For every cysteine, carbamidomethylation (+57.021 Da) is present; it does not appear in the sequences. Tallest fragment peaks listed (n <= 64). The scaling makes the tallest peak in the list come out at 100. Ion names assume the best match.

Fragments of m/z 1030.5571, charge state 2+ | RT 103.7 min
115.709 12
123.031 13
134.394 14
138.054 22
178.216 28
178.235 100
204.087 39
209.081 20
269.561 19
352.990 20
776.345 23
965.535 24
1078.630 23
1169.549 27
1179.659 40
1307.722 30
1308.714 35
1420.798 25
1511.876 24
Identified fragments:
m/z 965.535: y9
m/z 1078.630: y10 +L
m/z 1179.659: y11 +T
m/z 1307.722: y12 +Q
m/z 1420.798: y13 +I
m/z 1308.714: y12+i
Candidates, best first:
1) LESFYIQTLLDIVSAYGK (fairly confident, 90%)
Molecular formula: C97H150N20O29; Precursor mass error: +5.8 ppm; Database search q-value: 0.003; Measured neutral mass: 2059.100 Da; Order taken from the database: L1-Y5, L10-K18

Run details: Peptides were produced with trypsin as the protease. Fragmentation by HCD; spectra measured on Orbitrap Fusion Lumos.